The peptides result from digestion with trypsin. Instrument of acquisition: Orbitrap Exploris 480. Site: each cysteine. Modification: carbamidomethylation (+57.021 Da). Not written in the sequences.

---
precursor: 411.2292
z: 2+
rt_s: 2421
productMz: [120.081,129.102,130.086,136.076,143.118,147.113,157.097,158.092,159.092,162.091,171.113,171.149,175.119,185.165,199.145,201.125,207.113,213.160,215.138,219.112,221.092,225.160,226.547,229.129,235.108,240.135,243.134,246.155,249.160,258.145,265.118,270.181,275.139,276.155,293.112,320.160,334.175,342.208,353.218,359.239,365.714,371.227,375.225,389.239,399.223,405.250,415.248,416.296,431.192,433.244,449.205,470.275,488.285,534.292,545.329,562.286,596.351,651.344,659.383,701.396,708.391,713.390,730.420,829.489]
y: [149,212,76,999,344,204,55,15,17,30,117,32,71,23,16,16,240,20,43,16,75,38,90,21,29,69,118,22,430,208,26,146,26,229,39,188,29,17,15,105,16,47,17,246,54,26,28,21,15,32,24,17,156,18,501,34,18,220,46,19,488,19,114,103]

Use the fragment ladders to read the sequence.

A precursor at m/z 411.2292 with charge 2+ means a neutral mass of 820.444 Da.

y series, C-terminal residue first, counted from water plus a proton (19.018):
y1 175.119: +156.101 = R
y2 246.155: +71.036 = A
y3 359.239: +113.084 = L/I
y4 488.285: +129.046 = E
y5 651.344: +163.059 = Y
Gap between the last y ion and the whole peptide (MH+): 170.11 = a gap that may be A + V, or G + L/I (this step gives no order)

From the N-terminus, the b series, with one proton (1.007) as its origin:
b2 171.113: +170.106 = a gap that may be A + V, or G + L/I (this step gives no order)
b3 334.175: +163.062 = Y

The steps fix [170.106 Da]YELAR, where a mass stands for residues that they leave open. L is written for L/I.

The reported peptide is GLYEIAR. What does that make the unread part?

170.106: GL, 170.106 by calculation
Calculated mass 820.444 Da; observed 820.444 Da.

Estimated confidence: 99%
Fragment matches: 136.076 imm. Y | 143.118 a2 | 651.344 y5 | 488.285 y4 | 171.113 b2 | 359.239 y3 | 175.119 y1 | 334.175 b3 | 246.155 y2 | 229.129 y2-NH3 | 470.275 y4-H2O | 158.092 y1-NH3
Likely co-fragmented peptide: IYGVLEK/2 at m/z 411.24, with 147.113 y1 | 276.155 y2 | 389.239 y3 | 433.244 b4 | 545.329 y5 | 708.391 y6